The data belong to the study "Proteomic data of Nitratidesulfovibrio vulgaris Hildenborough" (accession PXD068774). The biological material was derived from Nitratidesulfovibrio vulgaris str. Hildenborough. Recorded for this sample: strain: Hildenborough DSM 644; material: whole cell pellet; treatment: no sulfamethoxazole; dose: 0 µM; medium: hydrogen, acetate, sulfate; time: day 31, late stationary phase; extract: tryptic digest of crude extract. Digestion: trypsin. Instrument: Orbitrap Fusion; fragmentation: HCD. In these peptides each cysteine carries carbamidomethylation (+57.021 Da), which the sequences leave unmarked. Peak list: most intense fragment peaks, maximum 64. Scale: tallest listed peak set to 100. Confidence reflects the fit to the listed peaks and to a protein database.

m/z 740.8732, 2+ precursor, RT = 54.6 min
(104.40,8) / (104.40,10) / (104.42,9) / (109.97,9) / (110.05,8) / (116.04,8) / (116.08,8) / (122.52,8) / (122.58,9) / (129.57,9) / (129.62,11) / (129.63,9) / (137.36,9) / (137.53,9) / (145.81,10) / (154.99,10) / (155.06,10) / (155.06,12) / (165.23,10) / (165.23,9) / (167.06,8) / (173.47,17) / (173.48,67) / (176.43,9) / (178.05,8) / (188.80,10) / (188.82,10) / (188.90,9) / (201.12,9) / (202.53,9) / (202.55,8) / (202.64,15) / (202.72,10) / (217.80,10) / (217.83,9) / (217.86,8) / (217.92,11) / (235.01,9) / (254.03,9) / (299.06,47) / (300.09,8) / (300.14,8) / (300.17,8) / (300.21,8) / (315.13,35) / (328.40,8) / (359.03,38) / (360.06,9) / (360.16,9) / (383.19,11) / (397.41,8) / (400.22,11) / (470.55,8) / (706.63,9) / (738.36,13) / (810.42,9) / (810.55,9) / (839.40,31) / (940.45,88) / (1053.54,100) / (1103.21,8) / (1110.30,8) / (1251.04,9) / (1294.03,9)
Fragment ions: 738.36 (y7) | 839.40 (y8 +T) | 940.45 (y9 +T) | 1053.54 (y10 +L) | 315.13 (b4)
Putative peptide: AGADILTTNTFGGSR (prob. 90%)
Modifications: none
Precursor mass error: +0.1 ppm
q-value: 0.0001
Protein's organism: Nitratidesulfovibrio vulgaris
Observed mass: 1479.732 Da
Residues the ladder does not order: A1-D4, N9-R15